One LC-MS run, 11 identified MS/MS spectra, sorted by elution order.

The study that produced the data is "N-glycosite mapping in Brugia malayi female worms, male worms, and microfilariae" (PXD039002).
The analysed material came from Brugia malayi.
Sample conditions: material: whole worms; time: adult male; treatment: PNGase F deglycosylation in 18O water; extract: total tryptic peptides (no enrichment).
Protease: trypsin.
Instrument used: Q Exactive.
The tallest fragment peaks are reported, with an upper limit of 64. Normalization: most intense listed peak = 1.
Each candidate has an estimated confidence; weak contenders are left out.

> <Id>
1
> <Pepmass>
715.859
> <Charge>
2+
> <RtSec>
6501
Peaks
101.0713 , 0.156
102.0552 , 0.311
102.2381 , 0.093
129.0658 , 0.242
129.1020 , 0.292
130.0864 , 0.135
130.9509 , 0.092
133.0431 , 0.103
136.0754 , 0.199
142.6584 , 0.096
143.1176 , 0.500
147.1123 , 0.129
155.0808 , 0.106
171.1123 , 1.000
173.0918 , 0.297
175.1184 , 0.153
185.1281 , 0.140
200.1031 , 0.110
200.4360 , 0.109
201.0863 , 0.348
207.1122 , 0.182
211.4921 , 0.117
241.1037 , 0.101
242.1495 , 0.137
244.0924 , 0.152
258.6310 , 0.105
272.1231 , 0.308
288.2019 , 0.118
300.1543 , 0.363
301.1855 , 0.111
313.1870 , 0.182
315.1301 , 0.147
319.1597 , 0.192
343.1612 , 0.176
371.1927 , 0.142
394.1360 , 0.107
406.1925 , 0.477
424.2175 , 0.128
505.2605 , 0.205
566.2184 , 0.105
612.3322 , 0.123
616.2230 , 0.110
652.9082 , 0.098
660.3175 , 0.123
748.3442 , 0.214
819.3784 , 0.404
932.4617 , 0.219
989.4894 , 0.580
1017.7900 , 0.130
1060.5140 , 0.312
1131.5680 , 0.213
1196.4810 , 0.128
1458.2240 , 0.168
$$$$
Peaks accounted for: b2 = 171.1123; y10 = 989.4894; a2 = 143.1176; y4 = 406.1925; y8 = 819.3784; b3 = 300.1543; int AE = 201.0863; y11 = 1060.5140; imm(E) = 102.0552; int AEA = 272.1231; int AE-28 = 173.0918; y1-18 = 129.1020; int AG = 129.0658; y9 = 932.4617; y7 = 748.3442; y12 = 1131.5680; y5 = 505.2605; y3 = 319.1597; int AAGL = 313.1870; int DQV = 343.1612; imm(Q) = 101.0713; int DQ = 244.0924; int ADQ = 315.1301; b4 = 371.1927; int LA = 185.1281; int AGL = 242.1495; y1-17 = 130.0864; y1 = 147.1123; b5-18 = 424.2175; b7 = 612.3322; int AAG = 200.1031
Ranked matches:
* VAEAAGLADQVSGDK 99%
Cleavages seen: 11 of 14; Source protein: BMA-ICD-2, isoform b (bma-icd-2, A0A0J9XPL1); Observed mass: 1429.703 Da; Order not shown by the fragments: V1-A2, D9-Q10, G13-D14

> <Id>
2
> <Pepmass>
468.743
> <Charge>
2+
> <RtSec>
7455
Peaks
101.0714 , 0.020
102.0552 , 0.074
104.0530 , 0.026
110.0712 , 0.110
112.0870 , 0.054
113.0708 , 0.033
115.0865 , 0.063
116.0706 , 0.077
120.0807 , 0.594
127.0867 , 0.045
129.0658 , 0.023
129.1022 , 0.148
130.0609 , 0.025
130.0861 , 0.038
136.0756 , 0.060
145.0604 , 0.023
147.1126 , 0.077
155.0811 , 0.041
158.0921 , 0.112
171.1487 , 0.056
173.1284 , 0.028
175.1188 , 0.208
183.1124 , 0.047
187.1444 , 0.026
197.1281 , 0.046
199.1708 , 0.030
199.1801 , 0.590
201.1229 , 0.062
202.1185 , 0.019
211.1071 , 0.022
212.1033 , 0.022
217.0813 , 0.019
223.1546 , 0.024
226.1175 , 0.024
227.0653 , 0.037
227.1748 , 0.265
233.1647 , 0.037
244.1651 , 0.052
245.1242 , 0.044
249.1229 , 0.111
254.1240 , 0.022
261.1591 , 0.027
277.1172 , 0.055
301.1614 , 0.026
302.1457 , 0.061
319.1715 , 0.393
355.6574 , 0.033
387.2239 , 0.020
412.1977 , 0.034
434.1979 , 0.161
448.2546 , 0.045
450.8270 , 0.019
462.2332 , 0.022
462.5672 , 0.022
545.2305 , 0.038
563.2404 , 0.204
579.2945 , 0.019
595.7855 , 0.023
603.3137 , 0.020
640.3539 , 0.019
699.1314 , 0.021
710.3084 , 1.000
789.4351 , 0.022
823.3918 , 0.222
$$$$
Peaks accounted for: y6 = 710.3084; imm(F) = 120.0807; a2 = 199.1801; y3 = 319.1715; b2 = 227.1748; y7 = 823.3918; y1 = 175.1188; y5 = 563.2404; y4 = 434.1979; y1-17 = 158.0921; int FE-28 = 249.1229; imm(E) = 102.0552; y3-17 = 302.1457; int FE = 277.1172; imm(R-17) = 112.0870; y2-17 = 245.1242; y5-18 = 545.2305; int LF-28 = 233.1647; y7^2 = 412.1977; y6^2 = 355.6574; int LF = 261.1591; y3-18 = 301.1614; int GS = 145.0604
Ranked matches:
* ILFEDGSR 99%
Cleavages seen: 6 of 7; Source protein: phosphoglucomutase (alpha-D-glucose-1,6-bisphosphate-dependent) (Bm13746, A0A1I9G399); Observed mass: 935.471 Da; Order not shown by the fragments: G6-S7

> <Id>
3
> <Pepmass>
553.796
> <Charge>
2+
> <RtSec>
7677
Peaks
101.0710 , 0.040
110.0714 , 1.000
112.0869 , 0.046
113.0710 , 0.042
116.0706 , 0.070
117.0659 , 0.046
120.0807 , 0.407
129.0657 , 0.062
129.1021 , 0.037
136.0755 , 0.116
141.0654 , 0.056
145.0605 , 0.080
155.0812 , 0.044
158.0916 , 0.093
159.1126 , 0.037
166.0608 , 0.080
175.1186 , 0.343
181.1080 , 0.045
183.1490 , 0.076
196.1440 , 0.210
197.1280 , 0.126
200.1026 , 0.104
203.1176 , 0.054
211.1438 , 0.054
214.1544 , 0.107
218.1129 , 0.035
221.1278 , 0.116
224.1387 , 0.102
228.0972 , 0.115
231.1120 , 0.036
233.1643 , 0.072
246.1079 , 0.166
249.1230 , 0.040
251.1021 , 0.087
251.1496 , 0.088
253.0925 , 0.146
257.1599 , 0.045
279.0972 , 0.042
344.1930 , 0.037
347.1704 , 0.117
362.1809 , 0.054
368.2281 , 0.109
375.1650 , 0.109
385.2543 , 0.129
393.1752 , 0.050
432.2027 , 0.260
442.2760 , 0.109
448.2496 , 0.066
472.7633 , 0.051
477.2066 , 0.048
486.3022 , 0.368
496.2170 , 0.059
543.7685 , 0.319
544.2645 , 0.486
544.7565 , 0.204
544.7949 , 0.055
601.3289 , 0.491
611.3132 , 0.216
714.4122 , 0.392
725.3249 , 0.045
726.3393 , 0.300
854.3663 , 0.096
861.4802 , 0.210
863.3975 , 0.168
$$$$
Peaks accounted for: y5 = 601.3289; imm(F) = 120.0807; y6 = 714.4122; y4 = 486.3022; y1 = 175.1186; y7 = 861.4802; b3 = 246.1079; y3 = 385.2543; b3-18 = 228.0972; y3-17 = 368.2281; b4-18 = 375.1650; y1-17 = 158.0916; b2 = 145.0605; y8-18^2 = 472.7633; b4 = 393.1752; a2 = 117.0659; imm(R-17) = 112.0869; a3 = 218.1129
Ranked matches:
* SGTFIDTPIR 99%
Cleavages seen: 7 of 9; Source protein: Uncharacterized protein (Bm1_09125, A8NSY6); Observed mass: 1105.577 Da; Order not shown by the fragments: S1-G2, P8-I9
Probable second peptide in the scan: QLHDYSSVR [z=2] - y4 = 448.2496; y5 = 611.3132; y6 = 726.3393; y7 = 863.3975

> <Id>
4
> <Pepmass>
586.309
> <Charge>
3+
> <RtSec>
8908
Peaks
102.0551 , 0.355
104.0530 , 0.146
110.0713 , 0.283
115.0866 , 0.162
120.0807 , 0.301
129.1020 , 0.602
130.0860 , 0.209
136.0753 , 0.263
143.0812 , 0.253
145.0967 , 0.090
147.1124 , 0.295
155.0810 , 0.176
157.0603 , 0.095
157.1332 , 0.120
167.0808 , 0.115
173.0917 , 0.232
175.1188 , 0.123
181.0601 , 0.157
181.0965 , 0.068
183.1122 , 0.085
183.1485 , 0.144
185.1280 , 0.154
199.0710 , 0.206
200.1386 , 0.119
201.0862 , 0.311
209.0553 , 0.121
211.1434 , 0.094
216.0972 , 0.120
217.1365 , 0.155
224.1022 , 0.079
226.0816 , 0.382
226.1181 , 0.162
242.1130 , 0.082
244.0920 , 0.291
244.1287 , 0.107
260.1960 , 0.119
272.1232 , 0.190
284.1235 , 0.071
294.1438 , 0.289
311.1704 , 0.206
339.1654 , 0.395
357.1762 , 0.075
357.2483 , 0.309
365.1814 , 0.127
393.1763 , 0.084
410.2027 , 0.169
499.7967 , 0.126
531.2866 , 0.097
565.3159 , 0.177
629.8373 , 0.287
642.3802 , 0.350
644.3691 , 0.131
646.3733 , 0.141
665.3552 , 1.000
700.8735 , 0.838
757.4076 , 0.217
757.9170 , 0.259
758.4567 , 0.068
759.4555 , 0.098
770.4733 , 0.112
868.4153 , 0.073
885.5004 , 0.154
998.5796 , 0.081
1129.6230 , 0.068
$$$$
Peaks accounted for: y12^2 = 665.3552; y13^2 = 700.8735; y1-18 = 129.1020; b3-18 = 339.1654; b2-18 = 226.0816; a1 = 102.0551; y6 = 642.3802; int AE = 201.0862; y3 = 357.2483; y1 = 147.1124; b2 = 244.0920; y11^2 = 629.8373; int AA = 143.0812; int AE-28 = 173.0917; y1-17 = 130.0860; int AAE = 272.1232; y10^2 = 565.3159; b4-18 = 410.2027; int AA-28 = 115.0866; y8 = 885.5004; int LA = 185.1280; imm(M) = 104.0530; int PL-28 = 183.1485; y9^2 = 499.7967; int LA-28 = 157.1332; a2 = 216.0972; y2 = 260.1960; y7 = 770.4733; int DK = 244.1287; int PL = 211.1434; y9 = 998.5796; b3 = 357.1762; y10 = 1129.6230
Ranked matches:
* ENLAAEMLDKPSTPLK 99%
Cleavages seen: 12 of 15; Source protein: non-specific serine/threonine protein kinase (bma-unc-22, A0A0K0JSP5); Observed mass: 1755.905 Da; Order not shown by the fragments: E1-N2, P11-T13

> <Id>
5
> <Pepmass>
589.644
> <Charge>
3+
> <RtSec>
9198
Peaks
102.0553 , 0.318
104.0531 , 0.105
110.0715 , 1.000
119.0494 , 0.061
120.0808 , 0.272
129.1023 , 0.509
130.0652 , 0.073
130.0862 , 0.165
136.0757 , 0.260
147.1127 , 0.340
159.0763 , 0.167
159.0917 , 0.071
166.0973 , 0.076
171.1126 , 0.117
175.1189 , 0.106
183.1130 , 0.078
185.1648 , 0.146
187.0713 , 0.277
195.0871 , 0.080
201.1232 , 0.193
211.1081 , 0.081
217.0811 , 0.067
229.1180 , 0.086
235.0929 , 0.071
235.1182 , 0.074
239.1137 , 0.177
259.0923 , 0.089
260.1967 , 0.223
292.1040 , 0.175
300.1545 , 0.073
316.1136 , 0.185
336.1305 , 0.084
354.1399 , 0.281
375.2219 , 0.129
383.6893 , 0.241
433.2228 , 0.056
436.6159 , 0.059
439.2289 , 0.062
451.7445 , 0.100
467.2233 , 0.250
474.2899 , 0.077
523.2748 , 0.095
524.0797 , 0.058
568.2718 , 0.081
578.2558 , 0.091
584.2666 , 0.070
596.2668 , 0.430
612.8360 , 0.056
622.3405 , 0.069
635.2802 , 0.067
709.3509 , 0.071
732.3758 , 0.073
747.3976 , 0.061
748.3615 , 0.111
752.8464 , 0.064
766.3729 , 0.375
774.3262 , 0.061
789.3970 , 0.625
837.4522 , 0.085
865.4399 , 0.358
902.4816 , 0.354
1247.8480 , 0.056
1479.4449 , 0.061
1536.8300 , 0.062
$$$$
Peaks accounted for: imm(H) = 110.0715; y7 = 789.3970; y1-18 = 129.1023; b5 = 596.2668; b7 = 766.3729; b8 = 865.4399; y8 = 902.4816; y1 = 147.1127; imm(E) = 102.0553; b3 = 354.1399; int GE = 187.0713; b4 = 467.2233; b7^2 = 383.6893; y2 = 260.1967; int DI-28 = 201.1232; int GEE = 316.1136; b2 = 239.1137; int GE-28 = 159.0763; y1-17 = 130.0862; y3 = 375.2219; int IG = 171.1126; b7-18 = 748.3615; y8^2 = 451.7445; b5-18 = 578.2558; int EE = 259.0923; int DI = 229.1180; b3-18 = 336.1305; a5 = 568.2718; y4 = 474.2899; int EIG = 300.1545; y6 = 732.3758; b6 = 709.3509; int TD = 217.0811; a4 = 439.2289; b8^2 = 433.2228
Ranked matches:
* HTDIEIGVIGEEVDLK 99%
Cleavages seen: 13 of 15; Source protein: NADH-ubiquinone oxidoreductase 75 kDa subunit, mitochondrial (Bma-nuo-5, A0A0K0JNQ8); Observed mass: 1765.910 Da; Order not shown by the fragments: H1-T2

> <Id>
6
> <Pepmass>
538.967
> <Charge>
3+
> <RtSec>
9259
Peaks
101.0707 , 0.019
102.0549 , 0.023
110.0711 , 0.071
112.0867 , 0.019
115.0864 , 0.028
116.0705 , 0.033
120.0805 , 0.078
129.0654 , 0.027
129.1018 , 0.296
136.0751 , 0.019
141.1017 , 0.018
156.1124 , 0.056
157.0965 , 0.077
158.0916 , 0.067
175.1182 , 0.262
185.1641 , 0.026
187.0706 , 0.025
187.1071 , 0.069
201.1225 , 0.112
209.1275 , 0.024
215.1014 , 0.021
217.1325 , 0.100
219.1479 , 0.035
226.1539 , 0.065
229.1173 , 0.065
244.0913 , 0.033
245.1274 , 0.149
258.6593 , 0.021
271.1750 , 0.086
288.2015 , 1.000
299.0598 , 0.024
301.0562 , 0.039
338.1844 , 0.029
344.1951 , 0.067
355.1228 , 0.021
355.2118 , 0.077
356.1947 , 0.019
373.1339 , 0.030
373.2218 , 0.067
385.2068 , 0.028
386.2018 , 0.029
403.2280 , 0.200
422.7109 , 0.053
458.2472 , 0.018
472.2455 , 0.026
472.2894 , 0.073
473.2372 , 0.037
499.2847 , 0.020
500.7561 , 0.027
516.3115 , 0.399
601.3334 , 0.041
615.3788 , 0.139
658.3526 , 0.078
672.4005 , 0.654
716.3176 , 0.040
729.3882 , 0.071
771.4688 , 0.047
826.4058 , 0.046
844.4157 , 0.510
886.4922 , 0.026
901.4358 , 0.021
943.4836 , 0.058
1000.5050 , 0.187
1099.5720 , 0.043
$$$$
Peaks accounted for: y2 = 288.2015; y6 = 672.4005; b8 = 844.4157; y4 = 516.3115; int VG-28 = 129.1018; y1 = 175.1182; y3 = 403.2280; b10 = 1000.5050; int PF = 245.1274; y5 = 615.3788; int VE-28 = 201.1225; int PF-28 = 217.1325; y2-17 = 271.1750; b6 = 658.3526; imm(F) = 120.0805; b3-18 = 355.2118; int VG = 157.0965; b4 = 472.2894; b7 = 729.3882; int DV-28 = 187.1071; int PFV = 344.1951; b3 = 373.2218; y1-17 = 158.0916; int VE = 229.1173; b2 = 226.1539; b9 = 943.4836; b8^2 = 422.7109; y7 = 771.4688; b8-18 = 826.4058; b11 = 1099.5720; b5 = 601.3334; int PFVE = 473.2372; int GAD = 244.0913; int EGAD = 373.1339; y3-17 = 386.2018; int GVLD = 385.2068; b10^2 = 500.7561; int GA = 129.0654; b9^2 = 472.2455; y8 = 886.4922; int EG = 187.0706; b2-17 = 209.1275; imm(E) = 102.0549; int DV = 215.1014; y4^2 = 258.6593; y4-17 = 499.2847; imm(R-17) = 112.0867; b3-17 = 356.1947; int GA-28 = 101.0707
Ranked matches:
* KPFVEGADVGVLDIR 99%
Cleavages seen: 13 of 14; Source protein: Major sperm protein (Bm8272, A0A7I4KRB8); Observed mass: 1613.879 Da; Order not shown by the fragments: K1-P2

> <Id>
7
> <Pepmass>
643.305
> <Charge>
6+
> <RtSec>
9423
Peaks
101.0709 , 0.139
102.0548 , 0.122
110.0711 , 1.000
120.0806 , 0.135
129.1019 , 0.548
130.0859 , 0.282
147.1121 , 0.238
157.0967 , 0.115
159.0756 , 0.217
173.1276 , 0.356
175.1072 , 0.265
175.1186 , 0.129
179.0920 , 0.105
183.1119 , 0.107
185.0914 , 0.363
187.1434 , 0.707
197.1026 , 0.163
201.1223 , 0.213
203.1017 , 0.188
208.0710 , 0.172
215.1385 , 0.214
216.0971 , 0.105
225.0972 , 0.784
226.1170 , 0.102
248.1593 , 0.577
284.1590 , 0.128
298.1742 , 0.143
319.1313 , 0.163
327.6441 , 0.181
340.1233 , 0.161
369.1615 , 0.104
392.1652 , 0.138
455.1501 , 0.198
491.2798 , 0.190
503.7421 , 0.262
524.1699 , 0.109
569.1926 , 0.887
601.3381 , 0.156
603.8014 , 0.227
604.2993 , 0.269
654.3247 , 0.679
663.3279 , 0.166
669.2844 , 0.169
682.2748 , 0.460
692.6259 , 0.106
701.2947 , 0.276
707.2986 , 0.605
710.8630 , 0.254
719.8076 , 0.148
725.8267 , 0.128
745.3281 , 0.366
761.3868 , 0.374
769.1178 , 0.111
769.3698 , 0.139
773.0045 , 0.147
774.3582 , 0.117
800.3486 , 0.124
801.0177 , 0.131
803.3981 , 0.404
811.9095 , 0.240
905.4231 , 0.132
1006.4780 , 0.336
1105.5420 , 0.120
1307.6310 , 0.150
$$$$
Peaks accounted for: imm(H) = 110.0711; b5 = 569.1926; b2 = 225.0972; int LT-28 = 187.1434; y12^2 = 654.3247; b20^3 = 707.2986; y2 = 248.1593; y1-18 = 129.1019; b6 = 682.2748; y15-17^2 = 803.3981; y14^2 = 761.3868; int TT-18 = 185.0914; int SI-28 = 173.1276; y9 = 1006.4780; y1-17 = 130.0859; y11^2+i = 604.2993; int TT-28 = 175.1072; y9^2 = 503.7421; y13^2 = 710.8630; y15^2 = 811.9095; y1 = 147.1121; y11^2 = 603.8014; int TG = 159.0756; int LT = 215.1385; int SI = 201.1223; b4 = 455.1501; y4 = 491.2798; int TT = 203.1017; b19^3 = 669.2844; y6 = 663.3279; a2 = 197.1026; b3 = 340.1233; y12 = 1307.6310; imm(Q) = 101.0709; b7^2 = 392.1652; y8 = 905.4231; imm(E) = 102.0548; y10 = 1105.5420; y7-17 = 774.3582; int SI-18 = 183.1119; int TN = 216.0971
Ranked matches:
* SHDDNLTGGSIDTHHSTETNITTITTVTNQGDKDTK 99%
Cleavages seen: 20 of 35; Source protein: Oxidored_FMN domain-containing protein (Bm7866, A0A4E9ETA3); Observed mass: 3853.786 Da; Order not shown by the fragments: S1-H2, G8-T19, N29-Q30, G31-D32, K33-D34

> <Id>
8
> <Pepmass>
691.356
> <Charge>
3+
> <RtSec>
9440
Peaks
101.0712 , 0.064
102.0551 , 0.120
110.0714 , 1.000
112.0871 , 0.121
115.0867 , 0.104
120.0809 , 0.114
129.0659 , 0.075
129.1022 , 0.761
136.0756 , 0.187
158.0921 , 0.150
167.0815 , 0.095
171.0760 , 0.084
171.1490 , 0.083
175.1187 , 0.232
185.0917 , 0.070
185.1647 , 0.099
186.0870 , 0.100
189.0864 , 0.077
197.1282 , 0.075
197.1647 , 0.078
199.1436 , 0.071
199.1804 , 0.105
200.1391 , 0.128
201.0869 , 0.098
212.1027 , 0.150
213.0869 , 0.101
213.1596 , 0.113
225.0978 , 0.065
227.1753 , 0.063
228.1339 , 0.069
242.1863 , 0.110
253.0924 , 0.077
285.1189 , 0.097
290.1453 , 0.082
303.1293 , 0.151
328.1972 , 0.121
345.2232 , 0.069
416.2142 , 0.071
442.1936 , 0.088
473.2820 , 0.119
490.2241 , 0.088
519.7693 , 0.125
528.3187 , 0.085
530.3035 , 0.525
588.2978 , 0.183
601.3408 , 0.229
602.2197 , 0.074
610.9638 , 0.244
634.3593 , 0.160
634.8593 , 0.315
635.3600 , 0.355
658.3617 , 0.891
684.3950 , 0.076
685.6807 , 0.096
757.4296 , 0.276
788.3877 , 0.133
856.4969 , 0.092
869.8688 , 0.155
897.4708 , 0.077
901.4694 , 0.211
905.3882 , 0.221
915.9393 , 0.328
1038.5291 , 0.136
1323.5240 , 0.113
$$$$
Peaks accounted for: imm(H) = 110.0714; y16^2 = 915.9393; y16^3 = 610.9638; y8 = 901.4694; y10^2 = 588.2978; y9 = 1038.5291; y7 = 788.3877; y9^2 = 519.7693; imm(R-17) = 112.0871; imm(E) = 102.0551; b2 = 242.1863; precursor-17^3 = 685.6807; int PNTE = 442.1936; y4 = 490.2241; y2 = 290.1453; b8 = 897.4708
Ranked matches:
* KLPNTEVDHHLNAIAERD 90%
Cleavages seen: 7 of 17; Observed mass: 2071.046 Da; Order not shown by the fragments: K1-L2, P3-D8, N12-I14, A15-E16, R17-D18

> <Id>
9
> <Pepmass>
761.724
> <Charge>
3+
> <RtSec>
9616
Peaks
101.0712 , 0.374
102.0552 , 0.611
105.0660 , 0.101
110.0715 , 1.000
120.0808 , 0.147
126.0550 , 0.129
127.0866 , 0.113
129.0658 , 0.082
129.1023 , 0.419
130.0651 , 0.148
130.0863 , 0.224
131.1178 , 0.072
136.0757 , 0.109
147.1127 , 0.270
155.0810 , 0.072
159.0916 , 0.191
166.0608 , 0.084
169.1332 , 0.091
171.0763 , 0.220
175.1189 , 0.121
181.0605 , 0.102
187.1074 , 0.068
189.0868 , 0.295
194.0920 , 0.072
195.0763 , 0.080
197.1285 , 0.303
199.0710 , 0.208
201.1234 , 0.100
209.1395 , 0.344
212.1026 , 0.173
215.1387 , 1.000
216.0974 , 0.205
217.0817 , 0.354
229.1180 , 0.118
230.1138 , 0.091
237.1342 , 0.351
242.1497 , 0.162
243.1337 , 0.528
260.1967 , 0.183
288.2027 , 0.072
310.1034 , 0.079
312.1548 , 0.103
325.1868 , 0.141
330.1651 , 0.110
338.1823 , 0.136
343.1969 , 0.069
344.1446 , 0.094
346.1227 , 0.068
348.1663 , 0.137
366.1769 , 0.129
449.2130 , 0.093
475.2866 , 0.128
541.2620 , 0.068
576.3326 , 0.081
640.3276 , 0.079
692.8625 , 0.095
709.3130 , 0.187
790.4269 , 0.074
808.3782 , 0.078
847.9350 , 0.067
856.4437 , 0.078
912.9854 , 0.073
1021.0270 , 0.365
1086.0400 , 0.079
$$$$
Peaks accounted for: imm(H) = 110.0715; a2 = 215.1387; imm(E) = 102.0552; b2 = 243.1337; y1-18 = 129.1023; imm(Q) = 101.0712; y18^2 = 1021.0270; y1 = 147.1127; y1-17 = 130.0863; y2 = 260.1967; int LQT-18 = 325.1868; int HVE-18 = 348.1663; int TVH = 338.1823; int HVE = 366.1769; y4 = 475.2866; b3 = 330.1651; b3-18 = 312.1548; int LDD = 344.1446; y5 = 576.3326; y15^2 = 856.4437; y7 = 790.4269; y16^2 = 912.9854; int LQT = 343.1969; int ESE = 346.1227; y15-17^2 = 847.9350
Ranked matches:
* LESELQTVHVELDDVTSQLK 90%
Cleavages seen: 9 of 19; Source protein: BMA-MYO-3 (Bma-myo-3, A0A1P6BIP7); Observed mass: 2282.150 Da; Order not shown by the fragments: L1-E2, Q6-D13, D14-V15, S17-Q18

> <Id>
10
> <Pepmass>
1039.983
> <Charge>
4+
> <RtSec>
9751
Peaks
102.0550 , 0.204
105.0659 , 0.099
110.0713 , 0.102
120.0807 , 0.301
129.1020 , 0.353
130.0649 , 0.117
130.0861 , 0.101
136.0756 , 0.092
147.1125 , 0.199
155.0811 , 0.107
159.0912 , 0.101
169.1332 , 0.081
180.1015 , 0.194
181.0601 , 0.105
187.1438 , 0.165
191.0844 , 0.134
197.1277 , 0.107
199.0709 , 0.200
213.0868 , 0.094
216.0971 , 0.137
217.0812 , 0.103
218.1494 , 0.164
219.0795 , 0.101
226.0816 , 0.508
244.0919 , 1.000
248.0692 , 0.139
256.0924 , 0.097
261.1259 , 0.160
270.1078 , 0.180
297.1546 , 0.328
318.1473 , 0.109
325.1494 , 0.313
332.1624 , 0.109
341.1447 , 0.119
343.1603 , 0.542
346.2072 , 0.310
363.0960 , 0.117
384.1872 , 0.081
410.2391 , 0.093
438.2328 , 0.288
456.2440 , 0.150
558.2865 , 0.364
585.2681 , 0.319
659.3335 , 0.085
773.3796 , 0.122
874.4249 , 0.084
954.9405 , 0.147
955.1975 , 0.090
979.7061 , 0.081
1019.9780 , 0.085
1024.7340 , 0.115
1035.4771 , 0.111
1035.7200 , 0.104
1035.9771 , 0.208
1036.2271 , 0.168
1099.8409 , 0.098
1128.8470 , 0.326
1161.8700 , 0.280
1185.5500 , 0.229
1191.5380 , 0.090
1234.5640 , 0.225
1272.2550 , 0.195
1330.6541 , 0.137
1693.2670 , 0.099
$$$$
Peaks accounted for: b2 = 244.0919; b3 = 343.1603; b2-18 = 226.0816; y6 = 558.2865; y1-18 = 129.1020; b29^3 = 1128.8470; b5-18 = 585.2681; b3-18 = 325.1494; y4 = 346.2072; imm(F) = 120.0807; b4-18 = 438.2328; y31^3 = 1161.8700; y32^3 = 1185.5500; y33^3 = 1234.5640; precursor-17^4+i = 1035.9771; a1 = 102.0550; int DT-18 = 199.0709; y1 = 147.1125; y34^3 = 1272.2550; int PDG = 270.1078; precursor-17^4+2i = 1036.2271; y2 = 218.1494; int LM(ox) = 261.1259; b4 = 456.2440; int SC(cam) = 248.0692; a2 = 216.0971; int M(ox)A-28 = 191.0844; b7 = 773.3796; int PDGA = 341.1447; int SC(cam)D = 363.0960; precursor-18^4 = 1035.4771; int LM(ox)A = 332.1624; int M(ox)AV = 318.1473; precursor-17^4 = 1035.7200; int DT = 217.0812; y1-17 = 130.0861; int M(ox)A = 219.0795; imm(W) = 159.0912; y29^3 = 1099.8409; int PD = 213.0868; y7 = 659.3335; y9 = 874.4249
Ranked matches:
* ENVLM(ox)AVSC(cam)DTFDASKEDINNDRITIEWTNTPDGAAK 90%
Cleavages seen: 14 of 36; Observed mass: 4155.903 Da; Order not shown by the fragments: E1-N2, C9-W28, P32-D33, G34-A35

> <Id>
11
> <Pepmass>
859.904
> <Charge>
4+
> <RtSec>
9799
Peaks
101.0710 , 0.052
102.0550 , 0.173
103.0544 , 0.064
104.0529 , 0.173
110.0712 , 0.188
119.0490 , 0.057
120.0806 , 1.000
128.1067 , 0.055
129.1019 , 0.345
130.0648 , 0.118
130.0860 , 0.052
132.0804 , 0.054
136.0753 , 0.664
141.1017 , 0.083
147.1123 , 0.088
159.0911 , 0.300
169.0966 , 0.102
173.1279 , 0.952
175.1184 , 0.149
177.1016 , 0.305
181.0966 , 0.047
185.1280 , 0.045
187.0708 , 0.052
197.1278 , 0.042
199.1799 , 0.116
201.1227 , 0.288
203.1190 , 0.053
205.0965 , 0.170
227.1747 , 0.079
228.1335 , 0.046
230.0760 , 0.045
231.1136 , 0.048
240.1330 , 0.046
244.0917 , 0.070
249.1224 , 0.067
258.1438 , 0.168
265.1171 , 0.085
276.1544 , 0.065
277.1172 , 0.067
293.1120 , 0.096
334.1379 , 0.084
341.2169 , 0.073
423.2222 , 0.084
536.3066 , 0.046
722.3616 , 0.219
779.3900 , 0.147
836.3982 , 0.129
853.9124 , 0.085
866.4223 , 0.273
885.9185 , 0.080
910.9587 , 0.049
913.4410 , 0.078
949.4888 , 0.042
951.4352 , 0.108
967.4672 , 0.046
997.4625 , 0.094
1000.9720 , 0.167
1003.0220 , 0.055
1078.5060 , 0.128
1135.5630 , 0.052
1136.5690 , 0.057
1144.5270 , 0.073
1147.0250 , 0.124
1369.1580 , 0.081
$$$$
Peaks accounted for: imm(F) = 120.0806; imm(Y) = 136.0753; y1-18 = 129.1019; y8 = 866.4223; imm(H) = 110.0712; imm(E) = 102.0550; imm(M) = 104.0529; y2-18 = 258.1438; b17^2 = 1000.9720; y7 = 779.3900; b19^2 = 1147.0250; a2 = 199.1799; b16^2 = 951.4352; int YE = 293.1120; y9 = 997.4625; y1 = 147.1123; int YE-28 = 265.1171; y3 = 423.2222; int DAF = 334.1379; b15^2 = 885.9185; b2 = 227.1747; b3 = 341.2169; y10 = 1144.5270; int GGE = 244.0917; int FE-28 = 249.1224; int FE = 277.1172; y2 = 276.1544; int MV-28 = 203.1190; y1-17 = 130.0860; int DA = 187.0708; int MV = 231.1136; int IN = 228.1335; y4 = 536.3066
Ranked matches:
* LINLHDAFEDDKEMVMVYEFMSGGELFEK 99%
Cleavages seen: 13 of 28; Source protein: non-specific serine/threonine protein kinase (bma-unc-22, A0A0K0JSP5); Observed mass: 3435.587 Da; Order not shown by the fragments: L4-V15, Y18-E19, G23-E25